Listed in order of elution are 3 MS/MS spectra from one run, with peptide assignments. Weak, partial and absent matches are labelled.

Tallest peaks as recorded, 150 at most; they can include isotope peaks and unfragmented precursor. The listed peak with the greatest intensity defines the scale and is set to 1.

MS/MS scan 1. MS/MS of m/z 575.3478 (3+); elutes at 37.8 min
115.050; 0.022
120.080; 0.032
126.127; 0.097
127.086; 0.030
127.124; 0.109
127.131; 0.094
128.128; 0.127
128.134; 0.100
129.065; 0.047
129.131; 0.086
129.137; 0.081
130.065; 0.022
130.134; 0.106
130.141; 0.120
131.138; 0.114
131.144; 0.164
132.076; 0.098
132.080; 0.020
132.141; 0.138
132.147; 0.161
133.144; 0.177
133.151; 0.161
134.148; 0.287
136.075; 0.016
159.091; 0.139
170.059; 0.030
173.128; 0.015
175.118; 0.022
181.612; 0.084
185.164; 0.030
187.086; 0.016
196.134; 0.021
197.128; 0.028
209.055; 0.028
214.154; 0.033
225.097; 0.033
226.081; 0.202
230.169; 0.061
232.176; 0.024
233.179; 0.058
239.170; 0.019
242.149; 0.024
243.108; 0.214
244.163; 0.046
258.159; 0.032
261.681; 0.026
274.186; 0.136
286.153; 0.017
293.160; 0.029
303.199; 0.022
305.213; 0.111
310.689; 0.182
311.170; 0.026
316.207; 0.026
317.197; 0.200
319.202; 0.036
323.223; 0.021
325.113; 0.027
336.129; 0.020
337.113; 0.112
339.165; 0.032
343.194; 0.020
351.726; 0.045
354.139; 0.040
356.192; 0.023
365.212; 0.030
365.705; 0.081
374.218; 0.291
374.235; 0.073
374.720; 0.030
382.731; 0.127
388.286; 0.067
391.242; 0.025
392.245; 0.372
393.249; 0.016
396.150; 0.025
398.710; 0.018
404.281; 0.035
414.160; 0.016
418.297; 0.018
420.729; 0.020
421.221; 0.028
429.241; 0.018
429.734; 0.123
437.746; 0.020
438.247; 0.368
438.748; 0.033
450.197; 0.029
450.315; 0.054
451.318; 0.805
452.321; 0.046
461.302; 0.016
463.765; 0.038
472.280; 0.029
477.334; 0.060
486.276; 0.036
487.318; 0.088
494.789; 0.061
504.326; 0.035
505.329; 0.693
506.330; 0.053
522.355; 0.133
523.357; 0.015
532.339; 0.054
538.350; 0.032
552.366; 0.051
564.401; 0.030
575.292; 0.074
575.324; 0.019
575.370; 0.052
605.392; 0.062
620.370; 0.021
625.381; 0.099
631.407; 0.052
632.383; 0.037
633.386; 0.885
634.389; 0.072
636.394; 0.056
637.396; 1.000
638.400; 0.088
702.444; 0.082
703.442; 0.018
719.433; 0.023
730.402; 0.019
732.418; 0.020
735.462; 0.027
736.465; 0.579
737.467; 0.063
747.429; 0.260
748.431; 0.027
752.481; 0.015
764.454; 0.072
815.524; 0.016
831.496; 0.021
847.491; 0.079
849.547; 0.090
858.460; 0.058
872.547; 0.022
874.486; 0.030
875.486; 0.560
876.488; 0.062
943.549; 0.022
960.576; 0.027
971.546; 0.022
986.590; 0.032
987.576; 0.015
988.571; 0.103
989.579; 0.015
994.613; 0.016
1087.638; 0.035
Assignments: 451.318 y1 +K[TMTpro], 637.396 y2 +W, 319.202 y2²⁺, 736.465 y3 +V, 849.547 y4 +I, 392.245 b1 +[TMTpro]-S, 505.329 b2 +L, 633.386 b3 +Q, 747.429 b4 +N, 875.486 b5 +Q, 988.571 b6 +I, 1087.638 b7 +V, 620.370 y2-NH3, 310.689 y2-NH3²⁺, 719.433 y3-NH3, 960.576 y5-NH3, 487.318 b2-H2O, 730.402 b4-NH3, 858.460 b5-NH3, 971.546 b6-NH3, 477.334 a2, 605.392 a3, 847.491 a5, 214.154 internal LQ-CO, 242.149 internal LQ, 243.108 internal QN, 258.159 internal VW-CO, 286.153 internal VW, 356.192 internal LQN, 159.091 Imm-W, 305.213 intact tag, 126.127 reporter ion, 127.124 reporter ion, 127.131 reporter ion, 128.128 reporter ion, 128.134 reporter ion, 129.131 reporter ion, 129.137 reporter ion, 130.134 reporter ion, 130.141 reporter ion, 131.138 reporter ion, 131.144 reporter ion, 132.141 reporter ion, 132.147 reporter ion, 133.144 reporter ion, 133.151 reporter ion, 134.148 reporter ion, 393.249 b1 isotope, 452.321 y1 isotope, 506.330 b2 isotope, 634.389 b3 isotope, 638.400 y2 isotope, 737.467 y3 isotope, 748.431 b4 isotope, 876.488 b5 isotope, 989.579 b6 isotope
ID: [TMTpro]-SLQNQIVWK[TMTpro] (confidence 99%)
Precursor error: -3.6 ppm; Taxon: Homo sapiens; Cleavage: one end was not made by the enzyme

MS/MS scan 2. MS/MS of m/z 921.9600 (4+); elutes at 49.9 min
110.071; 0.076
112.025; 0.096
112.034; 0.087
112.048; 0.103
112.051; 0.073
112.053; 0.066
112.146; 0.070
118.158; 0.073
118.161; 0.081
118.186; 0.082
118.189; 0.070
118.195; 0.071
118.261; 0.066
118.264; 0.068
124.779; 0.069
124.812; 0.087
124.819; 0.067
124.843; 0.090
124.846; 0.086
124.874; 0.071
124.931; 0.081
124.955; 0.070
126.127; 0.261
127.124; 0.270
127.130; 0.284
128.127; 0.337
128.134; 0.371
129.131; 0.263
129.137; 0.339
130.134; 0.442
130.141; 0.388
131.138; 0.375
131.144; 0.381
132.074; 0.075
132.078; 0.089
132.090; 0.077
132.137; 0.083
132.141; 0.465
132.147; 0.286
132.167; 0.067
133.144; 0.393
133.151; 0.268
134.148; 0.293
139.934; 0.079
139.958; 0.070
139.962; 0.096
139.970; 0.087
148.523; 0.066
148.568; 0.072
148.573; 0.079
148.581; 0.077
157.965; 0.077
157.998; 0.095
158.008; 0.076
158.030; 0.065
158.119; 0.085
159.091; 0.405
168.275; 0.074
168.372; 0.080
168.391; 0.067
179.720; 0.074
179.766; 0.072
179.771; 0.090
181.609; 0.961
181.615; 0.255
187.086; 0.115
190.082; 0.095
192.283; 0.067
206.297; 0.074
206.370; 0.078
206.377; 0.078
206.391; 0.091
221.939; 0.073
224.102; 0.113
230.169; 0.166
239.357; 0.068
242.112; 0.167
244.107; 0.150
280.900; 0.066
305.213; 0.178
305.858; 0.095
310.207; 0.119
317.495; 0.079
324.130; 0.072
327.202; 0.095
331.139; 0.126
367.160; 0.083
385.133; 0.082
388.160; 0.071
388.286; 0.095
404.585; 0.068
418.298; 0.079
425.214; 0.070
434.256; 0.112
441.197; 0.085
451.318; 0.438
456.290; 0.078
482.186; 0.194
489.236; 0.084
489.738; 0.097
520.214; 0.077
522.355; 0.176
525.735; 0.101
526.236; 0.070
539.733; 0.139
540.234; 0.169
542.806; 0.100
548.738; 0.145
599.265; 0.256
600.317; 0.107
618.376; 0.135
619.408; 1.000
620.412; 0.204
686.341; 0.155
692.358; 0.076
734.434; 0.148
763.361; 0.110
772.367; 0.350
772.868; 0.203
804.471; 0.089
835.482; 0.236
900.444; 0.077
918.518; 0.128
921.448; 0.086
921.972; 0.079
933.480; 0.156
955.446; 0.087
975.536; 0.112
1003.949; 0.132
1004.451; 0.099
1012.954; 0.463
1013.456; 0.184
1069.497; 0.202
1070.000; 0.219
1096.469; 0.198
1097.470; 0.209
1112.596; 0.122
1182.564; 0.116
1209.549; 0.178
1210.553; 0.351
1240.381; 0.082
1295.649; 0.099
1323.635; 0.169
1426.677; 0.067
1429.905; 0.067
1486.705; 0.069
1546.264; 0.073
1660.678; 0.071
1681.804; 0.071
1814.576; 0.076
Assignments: 451.318 y1 +K[TMTpro], 522.355 y2 +A, 619.408 y3 +P, 310.207 y3²⁺, 734.434 y4 +D, 835.482 y5 +T, 434.256 b1 +[TMTpro]-E, 618.376 b3 +LA, 804.471 b5 +SV, 918.518 b6 +N, 975.536 b7 +G, 1112.596 b8 +H, 600.317 b9²⁺ +S, 686.341 b11²⁺ +GD, 1486.705 b12 +D, 772.367 b13²⁺ +G, 955.446 b17²⁺, 1012.954 b18²⁺ +D, 1069.497 b19²⁺ +L, 763.361 b13-H2O²⁺, 1003.949 b18-H2O²⁺, 224.102 internal PSG-H2O, 242.112 internal PSG, 367.160 internal DGPP, 385.133 internal DDGP, 441.197 internal DDLP, 482.186 internal PPGDD, 599.265 internal PSGIED, 110.071 Imm-H, 305.213 intact tag, 126.127 reporter ion, 127.124 reporter ion, 127.130 reporter ion, 128.127 reporter ion, 128.134 reporter ion, 129.131 reporter ion, 129.137 reporter ion, 130.134 reporter ion, 130.141 reporter ion, 131.138 reporter ion, 131.144 reporter ion, 132.137 reporter ion, 132.141 reporter ion, 132.147 reporter ion, 133.144 reporter ion, 133.151 reporter ion, 134.148 reporter ion, 620.412 y3 isotope, 772.868 b13²⁺ isotope, 1004.451 b18-H2O²⁺ isotope, 1013.456 b18²⁺ isotope, 1070.000 b19²⁺ isotope
ID: [TMTpro]-ELASVNGHSGDDGPPGDDLPSGIEDITDPAK[TMTpro] isolated at M+1 (confidence 99%)
Taxon: Homo sapiens

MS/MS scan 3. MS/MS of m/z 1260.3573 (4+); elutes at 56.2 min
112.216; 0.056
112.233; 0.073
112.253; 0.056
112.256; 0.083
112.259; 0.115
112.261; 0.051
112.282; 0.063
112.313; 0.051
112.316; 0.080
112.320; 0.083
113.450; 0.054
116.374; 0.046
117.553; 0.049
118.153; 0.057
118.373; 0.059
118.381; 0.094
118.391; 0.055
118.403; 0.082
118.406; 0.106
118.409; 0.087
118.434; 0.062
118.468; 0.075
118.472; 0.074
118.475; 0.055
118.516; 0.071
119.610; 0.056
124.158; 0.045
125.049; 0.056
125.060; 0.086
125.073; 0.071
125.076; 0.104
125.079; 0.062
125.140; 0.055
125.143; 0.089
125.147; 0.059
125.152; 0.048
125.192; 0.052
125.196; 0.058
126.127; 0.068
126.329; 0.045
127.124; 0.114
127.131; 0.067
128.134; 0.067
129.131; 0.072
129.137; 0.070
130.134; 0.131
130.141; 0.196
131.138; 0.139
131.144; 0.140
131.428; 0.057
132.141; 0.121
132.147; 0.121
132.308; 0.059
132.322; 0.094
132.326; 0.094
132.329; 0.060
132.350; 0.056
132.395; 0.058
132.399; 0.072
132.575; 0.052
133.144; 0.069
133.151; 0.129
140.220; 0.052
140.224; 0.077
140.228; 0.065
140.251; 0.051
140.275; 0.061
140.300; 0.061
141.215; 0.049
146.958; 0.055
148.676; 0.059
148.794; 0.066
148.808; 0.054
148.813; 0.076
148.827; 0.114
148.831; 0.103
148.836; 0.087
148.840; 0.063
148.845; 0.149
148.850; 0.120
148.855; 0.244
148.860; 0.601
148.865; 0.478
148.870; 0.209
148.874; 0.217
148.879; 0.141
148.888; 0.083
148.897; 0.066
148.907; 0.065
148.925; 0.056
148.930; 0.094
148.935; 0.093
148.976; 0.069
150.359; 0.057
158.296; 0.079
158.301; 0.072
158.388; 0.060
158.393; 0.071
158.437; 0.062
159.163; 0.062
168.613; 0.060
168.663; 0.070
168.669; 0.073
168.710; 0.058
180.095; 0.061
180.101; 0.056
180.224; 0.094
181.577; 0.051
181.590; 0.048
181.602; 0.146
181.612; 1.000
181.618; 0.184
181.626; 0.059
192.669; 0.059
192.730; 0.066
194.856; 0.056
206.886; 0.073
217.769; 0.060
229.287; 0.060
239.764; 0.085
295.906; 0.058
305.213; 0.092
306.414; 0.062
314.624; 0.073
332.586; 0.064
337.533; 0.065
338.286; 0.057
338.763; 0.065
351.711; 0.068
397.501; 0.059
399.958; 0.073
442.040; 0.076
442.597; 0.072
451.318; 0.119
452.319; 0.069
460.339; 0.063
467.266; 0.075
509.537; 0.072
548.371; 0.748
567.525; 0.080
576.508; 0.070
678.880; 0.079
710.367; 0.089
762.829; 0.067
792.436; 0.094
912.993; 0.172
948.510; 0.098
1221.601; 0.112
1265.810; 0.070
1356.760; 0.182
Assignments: 451.318 y1 +K[TMTpro], 548.371 y2 +P, 710.367 b3 +[TMTpro]-EFE, 1356.760 b6 +VK[TMTpro]D, 678.880 b6²⁺, 912.993 b10²⁺, 948.510 b11²⁺ +A, 1221.601 b16²⁺, 305.213 intact tag, 126.127 reporter ion, 127.124 reporter ion, 127.131 reporter ion, 128.134 reporter ion, 129.131 reporter ion, 129.137 reporter ion, 130.134 reporter ion, 130.141 reporter ion, 131.138 reporter ion, 131.144 reporter ion, 132.141 reporter ion, 132.147 reporter ion, 133.144 reporter ion, 133.151 reporter ion, 452.319 y1 isotope
ID: [TMTpro]-EFEVK[TMTpro]DPELEAQGDDMVC[Carbamidomethyl]DDPEAGEMTSENLVQTAPK[TMTpro] isolated at M+2 (confidence 55%)

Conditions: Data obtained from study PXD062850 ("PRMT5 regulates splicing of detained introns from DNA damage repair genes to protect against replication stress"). This sample is of Homo sapiens origin. Recorded for this sample: material: Merkel cell carcinoma cells. Proteins were subjected to digestion with trypsin. Instrument = Orbitrap Eclipse; fragmentation = HCD.